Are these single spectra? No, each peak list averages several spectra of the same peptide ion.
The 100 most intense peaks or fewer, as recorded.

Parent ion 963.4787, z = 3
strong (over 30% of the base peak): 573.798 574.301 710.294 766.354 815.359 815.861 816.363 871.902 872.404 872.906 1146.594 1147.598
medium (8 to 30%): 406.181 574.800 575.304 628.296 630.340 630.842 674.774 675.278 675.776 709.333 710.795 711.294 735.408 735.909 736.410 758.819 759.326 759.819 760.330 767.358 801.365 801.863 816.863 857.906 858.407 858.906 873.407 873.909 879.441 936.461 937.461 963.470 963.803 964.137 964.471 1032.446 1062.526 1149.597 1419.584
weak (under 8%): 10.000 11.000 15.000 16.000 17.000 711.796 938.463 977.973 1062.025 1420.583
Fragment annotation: y3 406.181, y6 709.333, y7 766.354, y8 879.441, y9 936.461, y11 1146.594, y11++ 573.798, y12++ 630.340, y14++ 735.408, b6 628.296, b9 1032.446, b13++ 674.774, b14 1419.584, b14++ 710.294, b15++ 758.819, b16++ 815.359, b17++ 871.902, b21++ 1062.025, parent+++ 963.470, y11++ M+1 574.301, y11++ M+2 574.800, y11++ M+3 575.304, y12++ M+1 630.842, b13++ M+1 675.278, b13++ M+2 675.776, b14++ M+1 710.795, b14++ M+2 711.294, b14++ M+3 711.796, y14++ M+1 735.909, y14++ M+2 736.410, b15++ M+1 759.326, b15++ M+2 759.819, b15++ M+3 760.330, y7 M+1 767.358, b16++ M+1 815.861, b16++ M+2 816.363, b16++ M+3 816.863, b17++ M+1 872.404, b17++ M+2 872.906, b17++ M+3 873.407, y9 M+1 937.461, y9 M+2 938.463, parent+++ M+1 963.803, parent+++ M+2 964.137, parent+++ M+3 964.471, b21++ M+1 1062.526, y11 M+1 1147.598, b14 M+1 1420.583
Proposed peptide: RGEADVMLC[Carbamidomethyl]GGSDAPLIPIGLGGFVAC[Carbamidomethyl]R, high, 99%
Elemental formula: C123H202N36O38S3
Calculated mass: 2887.4143 Da

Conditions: Taxonomy: Zea mays. Fragmentation mode: CID.